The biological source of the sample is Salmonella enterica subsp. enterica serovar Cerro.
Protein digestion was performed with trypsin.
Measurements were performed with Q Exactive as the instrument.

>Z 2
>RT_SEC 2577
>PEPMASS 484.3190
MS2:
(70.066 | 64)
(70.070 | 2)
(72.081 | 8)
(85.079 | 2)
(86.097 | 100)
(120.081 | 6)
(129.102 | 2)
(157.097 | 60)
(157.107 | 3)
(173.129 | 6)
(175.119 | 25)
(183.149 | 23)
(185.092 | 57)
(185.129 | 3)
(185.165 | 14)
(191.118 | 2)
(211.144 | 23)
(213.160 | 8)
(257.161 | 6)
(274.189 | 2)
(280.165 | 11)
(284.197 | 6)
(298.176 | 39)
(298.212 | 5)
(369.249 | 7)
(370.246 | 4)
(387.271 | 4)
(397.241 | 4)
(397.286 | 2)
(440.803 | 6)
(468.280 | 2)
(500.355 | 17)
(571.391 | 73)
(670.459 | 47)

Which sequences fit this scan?
1) SPLVALLVR: 99%

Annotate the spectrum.
- Imm-P, 70.066
- Imm-V, 72.081
- Imm-L/I, 86.097
- a2, 157.097
- y1-H2O, 157.107
- y1, 175.119
- int PL-CO, 183.149
- b2, 185.092
- int AL, 185.129
- int LV-CO, 185.165
- int PL, 211.144
- int LV, 213.160
- y2-NH3, 257.161
- y2, 274.189
- b3-H2O, 280.165
- int LVA, 284.197
- b3, 298.176
- int ALL, 298.212
- a4, 369.249
- y3-NH3, 370.246
- y3, 387.271
- b4, 397.241
- y8++, 440.803
- b5, 468.280
- y4, 500.355
- y5, 571.391
- y6, 670.459

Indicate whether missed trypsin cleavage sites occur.
None.

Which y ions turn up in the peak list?
y1, y2, y3, y4, y5, y6 and y8.

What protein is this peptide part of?
Proline--tRNA ligase (proS, Q7CR62, Salmonella typhimurium), residues 291 to 299 (other genes whose proteins hold it: 1).

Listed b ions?
b2, b3, b4 and b5.